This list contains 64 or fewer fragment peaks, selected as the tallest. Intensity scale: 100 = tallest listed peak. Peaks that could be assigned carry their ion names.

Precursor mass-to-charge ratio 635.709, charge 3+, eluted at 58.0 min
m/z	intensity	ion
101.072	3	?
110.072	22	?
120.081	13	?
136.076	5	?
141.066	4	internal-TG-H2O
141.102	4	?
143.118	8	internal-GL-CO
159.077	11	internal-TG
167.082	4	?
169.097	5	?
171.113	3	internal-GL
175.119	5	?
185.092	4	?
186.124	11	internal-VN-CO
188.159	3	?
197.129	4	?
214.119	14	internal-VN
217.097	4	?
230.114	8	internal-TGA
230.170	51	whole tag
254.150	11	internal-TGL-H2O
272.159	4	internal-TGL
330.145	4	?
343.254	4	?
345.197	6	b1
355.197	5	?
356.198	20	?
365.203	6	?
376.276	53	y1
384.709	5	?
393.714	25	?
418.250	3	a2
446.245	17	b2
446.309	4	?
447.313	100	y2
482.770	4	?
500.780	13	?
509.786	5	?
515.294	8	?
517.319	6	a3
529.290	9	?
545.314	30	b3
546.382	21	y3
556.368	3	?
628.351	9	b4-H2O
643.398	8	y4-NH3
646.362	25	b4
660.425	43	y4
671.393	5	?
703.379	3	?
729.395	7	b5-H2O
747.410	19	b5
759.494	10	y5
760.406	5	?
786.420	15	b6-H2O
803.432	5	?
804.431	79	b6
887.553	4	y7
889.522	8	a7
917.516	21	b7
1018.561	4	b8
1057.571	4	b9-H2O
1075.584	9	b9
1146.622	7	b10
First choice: (tmt)-DTVTTGLTGAVNVAK(tmt) (confidence 0.99)
Theoretical neutral mass: 1904.0984 Da | Bonds covered: 14 of 14 | Species: Mus musculus | Measured neutral mass: 1904.105 Da | Residues whose order the peaks leave open: none

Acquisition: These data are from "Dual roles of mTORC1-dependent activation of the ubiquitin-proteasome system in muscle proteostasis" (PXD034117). Biological source: Mus musculus. Digestion enzyme: trypsin. The instrument used was Q Exactive HF.